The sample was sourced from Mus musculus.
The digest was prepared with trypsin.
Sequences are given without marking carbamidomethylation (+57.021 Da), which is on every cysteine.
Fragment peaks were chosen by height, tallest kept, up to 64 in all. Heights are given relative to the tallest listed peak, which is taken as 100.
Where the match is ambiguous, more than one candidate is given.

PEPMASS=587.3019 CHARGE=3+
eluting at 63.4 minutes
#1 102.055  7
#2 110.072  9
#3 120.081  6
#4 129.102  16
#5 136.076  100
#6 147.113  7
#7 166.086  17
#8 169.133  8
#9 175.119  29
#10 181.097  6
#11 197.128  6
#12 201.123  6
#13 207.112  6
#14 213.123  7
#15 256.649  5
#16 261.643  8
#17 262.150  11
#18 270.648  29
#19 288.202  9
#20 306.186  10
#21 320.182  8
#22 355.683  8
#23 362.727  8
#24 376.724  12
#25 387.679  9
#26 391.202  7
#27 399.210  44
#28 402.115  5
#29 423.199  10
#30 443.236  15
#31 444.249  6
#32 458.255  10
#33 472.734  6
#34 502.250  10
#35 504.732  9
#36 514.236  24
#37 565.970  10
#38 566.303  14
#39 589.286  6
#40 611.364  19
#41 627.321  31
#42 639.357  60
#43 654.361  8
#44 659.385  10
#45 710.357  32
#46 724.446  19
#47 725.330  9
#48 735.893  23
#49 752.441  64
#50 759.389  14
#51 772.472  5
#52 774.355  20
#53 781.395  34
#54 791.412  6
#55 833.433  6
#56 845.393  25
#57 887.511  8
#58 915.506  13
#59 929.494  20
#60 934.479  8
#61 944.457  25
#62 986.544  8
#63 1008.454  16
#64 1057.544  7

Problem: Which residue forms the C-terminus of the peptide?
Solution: R, that is, arginine.

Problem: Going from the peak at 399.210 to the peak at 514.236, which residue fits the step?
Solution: Between the peaks lies a gap of 115.026, matching aspartate (D), for which the residue mass is 115.027.

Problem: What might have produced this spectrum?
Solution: GRQTPVLYAM(ox)LDHSR
Confidence: 99%

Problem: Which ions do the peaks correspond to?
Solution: 175.119 y1+; 262.150 y2+; 399.210 y3+; 514.236 y4+; 627.321 y5+; 774.355 y6+; 387.679 y6++; 845.393 y7+; 423.199 y7++; 1008.454 y8+; 504.732 y8++; 443.236 b4+; 270.648 b5++; 639.357 b6+; 320.182 b6++; 752.441 b7+; 376.724 b7++; 915.506 b8+; 458.255 b8++; 986.544 b9+; 710.357 y6-CH4SO+; 355.683 y6-CH4SO++; 781.395 y7-CH4SO+; 391.202 y7-CH4SO++; 944.457 y8-CH4SO+; 472.734 y8-CH4SO++; 1057.544 y9-CH4SO+; 261.643 b5-H2O++; 611.364 a6+; 724.446 a7+; 887.511 a8+; 565.970 parent-CH4SO+++; 169.133 int. PV-CO; 197.128 int. PV; 110.072 Imm-H; 136.076 Imm-Y; 566.303 parent-CH4SO+++ M+1

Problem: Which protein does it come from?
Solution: Myelin protein P0 (Mpz, P27573), residues 213 to 227.